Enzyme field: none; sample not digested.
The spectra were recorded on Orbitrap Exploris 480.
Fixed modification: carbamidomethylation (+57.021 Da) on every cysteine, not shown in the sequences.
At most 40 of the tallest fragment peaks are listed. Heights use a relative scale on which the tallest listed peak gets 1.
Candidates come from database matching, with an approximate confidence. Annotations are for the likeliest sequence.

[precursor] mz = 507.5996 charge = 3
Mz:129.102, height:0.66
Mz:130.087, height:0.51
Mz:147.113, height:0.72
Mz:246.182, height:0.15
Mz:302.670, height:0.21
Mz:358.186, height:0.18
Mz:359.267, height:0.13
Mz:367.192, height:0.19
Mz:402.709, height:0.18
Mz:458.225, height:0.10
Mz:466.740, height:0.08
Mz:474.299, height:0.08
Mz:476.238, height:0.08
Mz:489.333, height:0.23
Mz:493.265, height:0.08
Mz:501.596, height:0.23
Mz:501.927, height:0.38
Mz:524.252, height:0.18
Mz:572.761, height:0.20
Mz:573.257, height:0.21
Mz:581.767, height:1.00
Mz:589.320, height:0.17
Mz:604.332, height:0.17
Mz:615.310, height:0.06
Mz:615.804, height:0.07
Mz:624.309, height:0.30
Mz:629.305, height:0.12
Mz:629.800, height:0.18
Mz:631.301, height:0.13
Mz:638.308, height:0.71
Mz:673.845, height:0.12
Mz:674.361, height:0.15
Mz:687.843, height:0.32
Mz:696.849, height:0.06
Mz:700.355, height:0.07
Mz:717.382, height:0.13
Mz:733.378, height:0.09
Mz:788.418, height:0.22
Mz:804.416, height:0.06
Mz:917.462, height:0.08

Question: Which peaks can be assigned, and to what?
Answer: 581.767 b10++, 147.113 y1, 638.308 b11++, 129.102 y1-H2O, 130.087 y1-NH3, 501.927 p-NH3+++, 687.843 b12++, 501.596 p-H2O+++, 788.418 y7, 573.257 b10-NH3++, 302.670 b5++, 572.761 b10-H2O++, 367.192 b6++, 358.186 b6-H2O++, 524.252 b9++, 629.800 b11-NH3++, 402.709 b7++, 589.320 y5, 604.332 b5, 246.182 y2, 717.382 y6, 359.267 y3, 629.305 b11-H2O++, 458.225 b4-H2O, 733.378 b6, 466.740 b8++, 476.238 b4, 917.462 y8, 700.355 y6-NH3, 804.416 b7

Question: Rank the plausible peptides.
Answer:
1. (pyro)-QHRAKEAQDDLVK	99%